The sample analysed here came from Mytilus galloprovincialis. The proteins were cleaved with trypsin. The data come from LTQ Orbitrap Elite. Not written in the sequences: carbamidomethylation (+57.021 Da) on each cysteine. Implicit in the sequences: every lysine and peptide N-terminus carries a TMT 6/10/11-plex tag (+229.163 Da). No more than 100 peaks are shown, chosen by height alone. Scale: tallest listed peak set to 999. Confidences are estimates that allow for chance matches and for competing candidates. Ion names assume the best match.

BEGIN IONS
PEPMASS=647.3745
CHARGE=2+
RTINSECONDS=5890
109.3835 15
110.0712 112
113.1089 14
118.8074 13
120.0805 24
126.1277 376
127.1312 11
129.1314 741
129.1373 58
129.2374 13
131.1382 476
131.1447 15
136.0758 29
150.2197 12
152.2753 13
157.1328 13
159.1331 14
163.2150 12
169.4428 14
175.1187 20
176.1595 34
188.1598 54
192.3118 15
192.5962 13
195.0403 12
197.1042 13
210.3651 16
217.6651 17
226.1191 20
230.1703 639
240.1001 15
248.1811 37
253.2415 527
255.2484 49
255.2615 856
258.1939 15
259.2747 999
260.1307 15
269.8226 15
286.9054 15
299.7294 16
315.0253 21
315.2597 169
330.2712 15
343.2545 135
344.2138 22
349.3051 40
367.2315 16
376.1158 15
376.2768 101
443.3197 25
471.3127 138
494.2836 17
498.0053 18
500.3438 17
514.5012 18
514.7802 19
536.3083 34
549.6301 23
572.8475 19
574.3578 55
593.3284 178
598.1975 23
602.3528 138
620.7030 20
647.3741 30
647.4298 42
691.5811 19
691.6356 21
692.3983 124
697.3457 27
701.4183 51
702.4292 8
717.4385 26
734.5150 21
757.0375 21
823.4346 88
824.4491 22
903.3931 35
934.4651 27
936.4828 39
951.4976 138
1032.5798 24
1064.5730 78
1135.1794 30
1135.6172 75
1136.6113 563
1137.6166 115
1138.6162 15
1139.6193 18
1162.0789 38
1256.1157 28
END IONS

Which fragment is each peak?
y1 +K (376.2768) | y2 +C (536.3083) | y3 +G (593.3284) | y4 +V (692.3983) | y5 +M (823.4346) | y6 +Q (951.4976) | b1 +I (343.2545) | b2 +Q (471.3127) | b3 +M (602.3528) | b4 +V (701.4183) | y6-NH3 (934.4651) | a1 (315.2597) | a2 (443.3197) | a3 (574.3578) | prec(2+) (647.3741) | cleaved tag (230.1703) | tag reporter (126.1277) | tag reporter (127.1312) | tag reporter (129.1314) | tag reporter (129.1373) | tag reporter (131.1382) | tag reporter (131.1447)

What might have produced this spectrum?
1) IQMVGCK, 99%

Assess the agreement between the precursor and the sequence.
Calculated m/z 647.3748 implies an error of -0.5 ppm.